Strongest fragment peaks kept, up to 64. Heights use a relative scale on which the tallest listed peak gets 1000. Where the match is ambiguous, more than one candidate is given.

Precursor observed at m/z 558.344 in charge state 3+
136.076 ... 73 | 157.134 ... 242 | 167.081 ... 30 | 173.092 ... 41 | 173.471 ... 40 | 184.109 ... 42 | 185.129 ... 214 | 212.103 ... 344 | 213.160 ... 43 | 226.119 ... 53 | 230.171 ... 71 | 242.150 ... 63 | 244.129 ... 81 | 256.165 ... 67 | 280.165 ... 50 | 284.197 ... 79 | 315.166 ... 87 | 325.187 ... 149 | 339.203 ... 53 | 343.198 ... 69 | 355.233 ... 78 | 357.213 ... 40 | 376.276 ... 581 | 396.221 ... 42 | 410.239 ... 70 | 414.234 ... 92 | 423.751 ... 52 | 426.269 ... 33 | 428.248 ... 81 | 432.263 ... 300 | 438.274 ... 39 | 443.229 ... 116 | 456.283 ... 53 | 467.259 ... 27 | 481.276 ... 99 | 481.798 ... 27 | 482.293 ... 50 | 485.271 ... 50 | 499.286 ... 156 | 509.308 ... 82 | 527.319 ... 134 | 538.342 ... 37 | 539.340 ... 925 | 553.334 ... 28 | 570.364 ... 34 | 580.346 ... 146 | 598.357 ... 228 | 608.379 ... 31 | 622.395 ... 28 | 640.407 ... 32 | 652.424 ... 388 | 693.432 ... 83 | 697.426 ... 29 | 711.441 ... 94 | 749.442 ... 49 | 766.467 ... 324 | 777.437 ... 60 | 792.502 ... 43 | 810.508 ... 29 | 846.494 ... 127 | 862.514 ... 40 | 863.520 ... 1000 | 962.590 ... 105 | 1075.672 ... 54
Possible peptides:
#1 ALATAAVIVPNLYK[TMT6plex]	0.99
Molecular formula: C76[13C]4H134N17[15N]O20; Backbone bonds with an ion: 12 of 13; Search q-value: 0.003; Measured neutral mass: 1672.010 Da; Order not fixed by the main ion series: A1-L2
Identified fragments: y(1) (376.276), y(2) (539.340), y(3) (652.424), y(4) (766.467), y(5) (863.520), y(5) 2+ (432.263), y(6) (962.590), y(6) 2+ (481.798), y(7) (1075.672), y(7) 2+ (538.342), b(2) (185.129), b(3) (256.165), b(4) (357.213), b(5) (428.248), b(6) (499.286), b(7) (598.357), b(8) (711.441), b(9) (810.508), y(4)-NH3 (749.442), y(5)-NH3 (846.494), y(5)-NH3 2+ (423.751), b(4)-H2O (339.203), b(5)-H2O (410.239), b(6)-H2O (481.276), b(7)-H2O (580.346), b(8)-H2O (693.432), b(9)-H2O (792.502), a(2) (157.134), a(7) (570.364), AT internal (173.092), PN-CO internal (184.109), PN internal (212.103), VI internal (213.160), ATA-H2O internal (226.119), AAV internal (242.150), ATA internal (244.129), AVI internal (284.197), ATAA internal (315.166), PNL internal (325.187), TAAV internal (343.198), AAVI internal (355.233), imm. Y (136.076), whole tag (230.171)

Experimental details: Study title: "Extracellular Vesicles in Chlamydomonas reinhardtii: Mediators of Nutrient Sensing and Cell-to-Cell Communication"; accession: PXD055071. The sample under study is from Chlamydomonas reinhardtii. Sample details: material: extracellular vesicles from culture medium. Digestion was done with trypsin. Precursors were fragmented using HCD; instrument: Orbitrap Fusion.